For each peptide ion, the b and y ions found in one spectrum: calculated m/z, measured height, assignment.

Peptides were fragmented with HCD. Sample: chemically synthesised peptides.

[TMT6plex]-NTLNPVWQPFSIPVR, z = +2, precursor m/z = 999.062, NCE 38
175.12	31	y1
274.19	3	y2
344.21	48	b1
371.24	37	y3
445.26	68	b2
484.32	9	y4
558.34	46	b3
571.36	11	y5
672.39	100	b4
718.42	3	y6
769.44	11	b5
815.48	43	y7
868.51	33	b6
943.54	13	y8
1054.59	10	b7
1129.62	19	y9
1182.65	12	b8
1228.68	5	y10
1325.74	41	y11
1439.78	17	y12
1513.80	3	b11
1552.86	5	y13

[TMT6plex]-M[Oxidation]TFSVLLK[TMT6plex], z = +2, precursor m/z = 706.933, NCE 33
376.28	100	y1
377.21	36	b1
478.25	10	b2
489.36	37	y2
602.44	41	y3
625.32	7	b3
701.51	14	y4
712.35	6	b4
788.54	17	y5
811.42	7	b5
924.51	7	b6
935.61	25	y6
1036.66	16	y7

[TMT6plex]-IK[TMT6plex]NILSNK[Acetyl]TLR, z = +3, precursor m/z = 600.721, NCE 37
175.12	84	y1
288.20	16	y2
343.25	55	b1
350.76	33	b2 2+
389.25	17	y3
407.78	100	b3 2+
464.32	92	b4 2+
520.87	74	b5 2+
559.36	13	y4
564.38	15	b6 2+
621.40	41	b7 2+
673.40	20	y5
706.46	57	b8 2+
729.45	72	y10 2+
756.98	32	b9 2+
760.43	65	y6
873.52	78	y7
986.60	19	y8
1100.64	14	y9

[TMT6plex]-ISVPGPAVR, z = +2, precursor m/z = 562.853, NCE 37
175.12	92	y1
274.19	5	y2
343.25	51	b1
345.22	2	y3
430.29	75	b2
442.28	8	y4
499.30	5	y5
529.35	92	b3
596.35	94	y6
626.41	2	b4
683.43	84	b5
695.42	20	y7
782.45	100	y8
851.52	42	b7
950.59	17	b8